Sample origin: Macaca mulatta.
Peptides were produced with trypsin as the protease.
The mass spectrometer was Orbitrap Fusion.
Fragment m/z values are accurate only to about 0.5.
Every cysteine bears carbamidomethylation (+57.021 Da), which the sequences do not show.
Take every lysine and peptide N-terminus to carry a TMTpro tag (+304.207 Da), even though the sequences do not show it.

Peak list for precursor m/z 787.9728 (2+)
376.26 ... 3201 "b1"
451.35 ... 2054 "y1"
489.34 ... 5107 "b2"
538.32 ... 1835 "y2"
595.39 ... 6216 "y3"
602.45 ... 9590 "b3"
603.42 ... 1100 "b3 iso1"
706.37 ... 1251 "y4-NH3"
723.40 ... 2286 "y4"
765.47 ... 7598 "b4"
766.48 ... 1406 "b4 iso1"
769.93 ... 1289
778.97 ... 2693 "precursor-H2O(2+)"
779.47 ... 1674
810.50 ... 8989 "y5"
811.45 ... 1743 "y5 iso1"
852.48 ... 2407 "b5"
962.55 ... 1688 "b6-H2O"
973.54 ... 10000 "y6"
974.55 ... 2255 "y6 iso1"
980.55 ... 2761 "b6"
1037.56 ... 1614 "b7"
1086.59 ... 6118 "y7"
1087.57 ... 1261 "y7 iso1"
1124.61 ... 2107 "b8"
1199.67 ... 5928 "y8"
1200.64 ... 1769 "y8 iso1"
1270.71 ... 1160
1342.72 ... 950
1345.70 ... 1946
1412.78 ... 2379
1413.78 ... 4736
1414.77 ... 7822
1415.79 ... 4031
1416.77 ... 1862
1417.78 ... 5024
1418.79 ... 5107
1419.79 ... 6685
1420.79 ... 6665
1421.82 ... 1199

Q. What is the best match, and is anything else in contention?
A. ALLYSQGSK
Chance of being right: 99%

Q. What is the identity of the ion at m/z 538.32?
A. The peak at m/z 538.32 is the ion y2, which here means the last 2 residues (SK), charge 1+.

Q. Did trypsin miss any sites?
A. Zero.